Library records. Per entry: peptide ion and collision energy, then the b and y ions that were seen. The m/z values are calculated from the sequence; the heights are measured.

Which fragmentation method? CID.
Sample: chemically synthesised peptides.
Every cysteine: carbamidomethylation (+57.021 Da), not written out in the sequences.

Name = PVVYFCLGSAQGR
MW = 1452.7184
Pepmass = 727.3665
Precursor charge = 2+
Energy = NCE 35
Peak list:
232.140 [7.0] = y2
296.197 [29.0] = b3
360.199 [14.0] = y3
431.236 [33.0] = y4
459.260 [23.0] = b4
498.240 [4.0] = y9^2+
518.268 [37.0] = y5
575.290 [91.0] = y6
579.772 [3.0] = y10^2+
606.329 [27.0] = b5
629.306 [13.0] = y11^2+
678.840 [1.0] = y12^2+
688.374 [36.0] = y7
766.359 [19.0] = b6
848.404 [78.0] = y8
879.443 [37.0] = b7
936.465 [22.0] = b8
995.473 [91.0] = y9
1023.497 [9.0] = b9
1094.534 [6.0] = b10
1158.536 [100.0] = y10
1222.593 [13.0] = b11
1257.604 [59.0] = y11
1279.614 [4.0] = b12
1356.673 [3.0] = y12

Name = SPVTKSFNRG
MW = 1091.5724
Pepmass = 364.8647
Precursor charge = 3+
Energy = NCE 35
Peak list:
185.092 [16.9] = b2
284.160 [3.9] = b3
290.646 [2.6] = y5^2+
346.183 [3.9] = y3
354.693 [7.8] = y6^2+
405.217 [28.6] = y7^2+
454.751 [100.0] = y8^2+
493.252 [2.6] = y4
503.277 [23.4] = y9^2+
513.303 [1.3] = b5
580.284 [5.2] = y5

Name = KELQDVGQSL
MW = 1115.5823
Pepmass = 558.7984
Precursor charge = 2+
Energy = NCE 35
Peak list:
219.134 [29.0] = y2
258.145 [2.0] = b2
347.193 [3.0] = y3
357.195 [1.0] = b6^2+
371.229 [13.0] = b3
404.214 [29.0] = y4
449.735 [6.0] = b8^2+
493.251 [72.0] = b9^2+
499.287 [25.0] = b4
503.282 [12.0] = y5
614.314 [16.0] = b5
618.309 [24.0] = y6
713.383 [100.0] = b6
746.368 [10.0] = y7
770.404 [8.0] = b7
859.452 [5.0] = y8
898.463 [65.0] = b8
985.495 [9.0] = b9

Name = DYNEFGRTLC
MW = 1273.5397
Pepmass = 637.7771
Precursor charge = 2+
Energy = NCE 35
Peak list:
179.048 [3.0] = y1
279.098 [5.0] = b2
292.133 [10.0] = y2
393.140 [11.0] = b3
492.215 [2.0] = b8^2+
498.732 [12.0] = y8^2+
522.183 [28.0] = b4
548.757 [9.0] = b9^2+
549.281 [13.0] = y4
580.264 [7.0] = y9^2+
606.303 [56.0] = y5
669.251 [19.0] = b5
726.273 [5.0] = b6
753.371 [66.0] = y6
882.374 [35.0] = b7
983.422 [20.0] = b8
996.457 [14.0] = y8
1096.506 [100.0] = b9

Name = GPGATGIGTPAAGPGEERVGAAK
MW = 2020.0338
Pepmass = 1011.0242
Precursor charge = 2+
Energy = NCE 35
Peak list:
346.208 [2.0] = y4
384.188 [2.0] = b5
441.209 [2.0] = b6
445.277 [2.0] = y5
554.293 [4.0] = b7
601.378 [8.0] = y6
611.315 [1.0] = b8
655.347 [6.0] = y14^2+
712.362 [5.0] = b9
730.421 [16.0] = y7
734.381 [2.0] = y16^2+
788.889 [1.0] = b18^2+
790.923 [4.0] = y17^2+
819.434 [12.0] = y18^2+
838.424 [1.0] = b19^2+
859.463 [3.0] = y8
866.934 [1.0] = b20^2+
869.958 [7.0] = y19^2+
880.452 [3.0] = b11
902.453 [4.0] = b21^2+
905.476 [10.0] = y20^2+
916.485 [6.0] = y9
933.987 [22.0] = y21^2+
937.971 [14.0] = b22^2+
951.489 [4.0] = b12
982.513 [2.0] = y22^2+
1013.537 [3.0] = y10
1070.559 [36.0] = y11
1141.596 [19.0] = y12
1212.633 [4.0] = y13
1291.628 [9.0] = b16
1309.686 [100.0] = y14
1410.734 [11.0] = y15
1420.670 [3.0] = b17
1467.755 [43.0] = y16
1576.771 [2.0] = b18
1580.839 [4.0] = y17
1637.861 [6.0] = y18
1675.840 [3.0] = b19
1738.908 [2.0] = y19

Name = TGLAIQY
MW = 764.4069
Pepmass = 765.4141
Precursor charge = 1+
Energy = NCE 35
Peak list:
272.160 [12.0] = b3
310.140 [22.0] = y2
343.198 [38.0] = b4
423.224 [14.0] = y3
456.282 [93.0] = b5
494.261 [5.0] = y4
584.340 [100.0] = b6
607.345 [6.0] = y5

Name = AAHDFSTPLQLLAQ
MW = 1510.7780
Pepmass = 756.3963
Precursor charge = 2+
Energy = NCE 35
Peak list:
218.114 [6.0] = y2
280.140 [1.0] = b3
331.198 [9.0] = y3
395.167 [3.0] = b4
444.282 [13.0] = y4
470.730 [3.0] = b9^2+
534.759 [8.0] = b10^2+
542.236 [10.0] = b5
572.340 [14.0] = y5
591.301 [64.0] = b11^2+
629.268 [27.0] = b6
647.843 [71.0] = b12^2+
683.362 [100.0] = b13^2+
685.424 [20.0] = y6
720.878 [8.0] = y13^2+
730.315 [49.0] = b7
782.477 [71.0] = y7
827.368 [3.0] = b8
883.525 [16.0] = y8
940.452 [22.0] = b9
970.557 [21.0] = y9
1068.511 [35.0] = b10
1117.625 [3.0] = y10
1181.595 [42.0] = b11
1232.652 [2.0] = y11
1294.679 [77.0] = b12
1365.716 [58.0] = b13

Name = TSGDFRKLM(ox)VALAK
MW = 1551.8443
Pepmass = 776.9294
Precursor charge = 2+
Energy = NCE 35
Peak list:
402.271 [5.9] = y4
576.298 [5.9] = b10^2+
596.865 [100.0] = y10^2+
611.816 [11.8] = b11^2+
648.375 [5.9] = y6
654.379 [23.5] = y11^2+
664.305 [11.8] = b6
668.358 [29.4] = b12^2+
682.890 [5.9] = y12^2+
703.877 [47.1] = b13^2+
761.459 [5.9] = y7
905.484 [11.8] = b8
1052.519 [5.9] = b9
1151.588 [5.9] = b10
1222.625 [11.8] = b11
1335.709 [11.8] = b12
1406.746 [11.8] = b13